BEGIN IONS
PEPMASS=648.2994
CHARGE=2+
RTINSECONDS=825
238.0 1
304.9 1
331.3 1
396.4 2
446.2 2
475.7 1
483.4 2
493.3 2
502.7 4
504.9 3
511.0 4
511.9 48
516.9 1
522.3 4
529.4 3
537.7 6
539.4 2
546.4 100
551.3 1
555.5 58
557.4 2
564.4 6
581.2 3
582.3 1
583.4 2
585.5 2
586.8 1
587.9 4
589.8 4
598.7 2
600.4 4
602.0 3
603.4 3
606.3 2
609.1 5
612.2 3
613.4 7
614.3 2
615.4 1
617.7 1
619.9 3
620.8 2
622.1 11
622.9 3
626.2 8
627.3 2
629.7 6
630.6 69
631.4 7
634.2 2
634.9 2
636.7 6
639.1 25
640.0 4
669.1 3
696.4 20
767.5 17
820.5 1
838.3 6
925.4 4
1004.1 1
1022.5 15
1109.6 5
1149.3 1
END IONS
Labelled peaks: y4 (522.3); y6 (696.4); y7 (767.5); y8 (838.3); y9 (925.4); y10 (1022.5); y10++ (511.9); y11 (1109.6); y11++ (555.5); b6 (529.4); b7 (600.4); y11-H2O++ (546.4); p-H2O++ (639.1)
Possible peptides: {"VSSPSAASSC(+71.04)NSK": "favoured"}
Measured neutral mass: 1294.584 Da

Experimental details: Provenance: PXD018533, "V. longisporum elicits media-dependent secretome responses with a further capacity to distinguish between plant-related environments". Source species: Verticillium longisporum. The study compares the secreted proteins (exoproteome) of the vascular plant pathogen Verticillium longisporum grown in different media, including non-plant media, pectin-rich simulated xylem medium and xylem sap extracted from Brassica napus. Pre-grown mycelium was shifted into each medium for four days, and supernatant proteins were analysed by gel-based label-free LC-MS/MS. The sample: strain: Vl43; material: culture supernatant (exoproteome); medium: simulated xylem medium; time: 4 days in test medium after 4 days pre-culture. The proteins were cleaved with trypsin. Spectra were acquired by CID fragmentation; the instrument was LTQ Orbitrap Velos. MS2 resolution: low (0.5 m/z tolerance).